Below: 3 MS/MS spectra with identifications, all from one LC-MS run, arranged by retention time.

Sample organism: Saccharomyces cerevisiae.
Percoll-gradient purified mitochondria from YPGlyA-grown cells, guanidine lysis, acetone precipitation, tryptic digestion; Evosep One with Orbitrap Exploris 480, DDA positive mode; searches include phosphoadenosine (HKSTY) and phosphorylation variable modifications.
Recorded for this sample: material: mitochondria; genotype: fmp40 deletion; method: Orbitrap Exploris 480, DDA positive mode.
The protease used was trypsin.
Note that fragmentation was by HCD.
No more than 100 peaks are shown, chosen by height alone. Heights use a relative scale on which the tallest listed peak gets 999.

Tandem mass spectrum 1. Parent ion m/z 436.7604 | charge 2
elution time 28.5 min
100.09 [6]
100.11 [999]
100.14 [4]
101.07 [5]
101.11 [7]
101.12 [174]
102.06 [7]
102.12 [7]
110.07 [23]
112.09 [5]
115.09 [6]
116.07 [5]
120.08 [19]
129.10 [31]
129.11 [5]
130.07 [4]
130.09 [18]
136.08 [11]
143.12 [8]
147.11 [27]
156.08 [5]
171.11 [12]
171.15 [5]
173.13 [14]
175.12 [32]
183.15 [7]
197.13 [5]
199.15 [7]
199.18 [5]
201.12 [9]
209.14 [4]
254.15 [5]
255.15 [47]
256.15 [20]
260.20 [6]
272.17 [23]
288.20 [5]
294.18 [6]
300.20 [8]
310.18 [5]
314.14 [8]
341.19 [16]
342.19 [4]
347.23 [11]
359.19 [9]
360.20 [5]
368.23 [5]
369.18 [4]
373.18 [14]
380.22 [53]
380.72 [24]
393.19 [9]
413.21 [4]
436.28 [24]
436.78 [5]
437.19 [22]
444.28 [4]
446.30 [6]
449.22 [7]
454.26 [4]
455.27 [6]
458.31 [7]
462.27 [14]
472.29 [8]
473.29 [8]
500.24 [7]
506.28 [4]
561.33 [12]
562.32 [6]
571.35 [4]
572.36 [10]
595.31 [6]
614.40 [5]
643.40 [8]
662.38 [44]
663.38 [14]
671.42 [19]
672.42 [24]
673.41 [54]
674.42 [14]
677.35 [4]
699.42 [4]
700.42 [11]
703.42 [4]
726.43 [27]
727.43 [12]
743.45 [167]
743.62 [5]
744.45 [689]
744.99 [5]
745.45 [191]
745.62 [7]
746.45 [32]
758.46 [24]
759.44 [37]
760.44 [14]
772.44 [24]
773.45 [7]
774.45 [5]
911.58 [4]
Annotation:
ion	m/z
y1 +K	147.11
y2 +L	260.20
y3 +S	347.23
y4 +V	446.30
y5 +D	561.33
y6 +T	662.38
y7 +P	759.44
y7^2	380.22
y1-H2O	129.10
y1-NH3	130.09
b3-H2O	294.18
b6-H2O	595.31
a2	183.15
Imm-K	101.11
y7^2 iso1	380.72
y6 iso1	663.38
y7 iso1	760.44
Shortlist:
1) LPTDVSLK, 90%
Modified residues: none | Explained intensity: 10% | Taxon: Saccharomyces cerevisiae

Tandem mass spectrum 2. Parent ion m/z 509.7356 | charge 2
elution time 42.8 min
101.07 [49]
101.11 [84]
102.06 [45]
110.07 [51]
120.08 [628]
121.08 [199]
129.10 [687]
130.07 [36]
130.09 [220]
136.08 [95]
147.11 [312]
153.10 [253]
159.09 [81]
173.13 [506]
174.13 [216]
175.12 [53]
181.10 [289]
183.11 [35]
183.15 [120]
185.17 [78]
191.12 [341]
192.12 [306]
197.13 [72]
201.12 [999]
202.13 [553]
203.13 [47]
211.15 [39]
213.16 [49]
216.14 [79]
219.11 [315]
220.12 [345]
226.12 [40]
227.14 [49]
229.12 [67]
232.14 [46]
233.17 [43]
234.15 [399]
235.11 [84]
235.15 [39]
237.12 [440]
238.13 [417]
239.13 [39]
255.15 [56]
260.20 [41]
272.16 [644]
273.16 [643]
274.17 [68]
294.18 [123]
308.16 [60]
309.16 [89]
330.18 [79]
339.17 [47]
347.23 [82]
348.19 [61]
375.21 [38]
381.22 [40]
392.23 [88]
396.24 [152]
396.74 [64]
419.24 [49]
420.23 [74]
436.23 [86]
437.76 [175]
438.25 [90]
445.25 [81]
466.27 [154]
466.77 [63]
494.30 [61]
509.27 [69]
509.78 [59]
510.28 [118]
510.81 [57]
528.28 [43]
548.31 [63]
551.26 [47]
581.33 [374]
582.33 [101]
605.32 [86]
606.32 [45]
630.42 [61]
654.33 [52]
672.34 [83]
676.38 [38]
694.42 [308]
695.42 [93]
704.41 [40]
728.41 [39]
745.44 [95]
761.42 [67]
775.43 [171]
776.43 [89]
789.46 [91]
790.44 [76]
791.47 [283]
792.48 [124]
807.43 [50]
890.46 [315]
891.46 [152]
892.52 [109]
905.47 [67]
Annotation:
ion	m/z
y1 +R	175.12
y2 +G	232.14
y4 +GF	436.23
y5 +D	551.26
b3 +[Gln->pyro-Glu]-QLN	339.17
a2	197.13
Imm-Q	101.07
Imm-E	102.06
Imm-F	120.08
Shortlist:
1) [Gln->pyro-Glu]-QLNEDGFGR, 90%
Modified residues: cyclisation to pyroglutamate on the N-terminus | Explained intensity: 7% | Taxon: Saccharomyces cerevisiae

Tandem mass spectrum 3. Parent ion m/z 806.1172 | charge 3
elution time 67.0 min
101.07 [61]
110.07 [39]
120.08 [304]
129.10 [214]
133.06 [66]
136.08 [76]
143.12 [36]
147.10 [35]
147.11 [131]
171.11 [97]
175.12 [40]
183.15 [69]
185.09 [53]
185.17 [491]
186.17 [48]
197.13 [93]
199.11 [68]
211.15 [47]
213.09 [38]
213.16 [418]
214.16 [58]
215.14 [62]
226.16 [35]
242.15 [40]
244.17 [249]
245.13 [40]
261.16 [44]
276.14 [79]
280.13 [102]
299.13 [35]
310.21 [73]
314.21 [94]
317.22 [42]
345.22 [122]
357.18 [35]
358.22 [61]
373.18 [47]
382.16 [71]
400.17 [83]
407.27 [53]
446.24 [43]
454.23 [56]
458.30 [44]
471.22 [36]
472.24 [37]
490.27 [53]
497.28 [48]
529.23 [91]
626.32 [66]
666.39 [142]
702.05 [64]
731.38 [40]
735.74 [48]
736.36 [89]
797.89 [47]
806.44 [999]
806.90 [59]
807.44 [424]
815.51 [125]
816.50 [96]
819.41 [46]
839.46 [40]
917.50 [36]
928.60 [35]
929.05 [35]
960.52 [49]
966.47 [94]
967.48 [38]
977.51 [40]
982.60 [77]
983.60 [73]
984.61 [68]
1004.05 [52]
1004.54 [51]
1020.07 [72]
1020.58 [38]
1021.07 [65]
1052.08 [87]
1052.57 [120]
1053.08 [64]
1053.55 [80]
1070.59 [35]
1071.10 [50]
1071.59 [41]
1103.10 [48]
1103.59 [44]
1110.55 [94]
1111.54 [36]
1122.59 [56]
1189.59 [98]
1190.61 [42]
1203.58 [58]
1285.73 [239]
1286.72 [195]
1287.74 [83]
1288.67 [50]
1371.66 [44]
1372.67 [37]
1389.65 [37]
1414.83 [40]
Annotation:
ion	m/z
y1 +K	147.11
y2 +P	244.17
y3 +T	345.22
y4 +I	458.30
y7 +PFI	815.51
y8 +L	928.60
y11 +PME	1285.73
y19^2	1052.08
b2 +VI	213.16
b3 +T	314.21
y1-H2O	129.10
y2-H2O	226.16
y19-CH4SO^2	1020.07
b14-NH3^2	736.36
a2	185.17
int. LPF	358.22
int. TPSS	373.18
int. PSSTV	472.24
Imm-F	120.08
a2 iso1	186.17
y19^2 iso1	1052.57
Shortlist:
1) VITPSSTVAM[Oxidation]KPMELPFIITPK, 85%
Modified residues: oxidation on M10 | Explained intensity: 34% | Taxon: Saccharomyces cerevisiae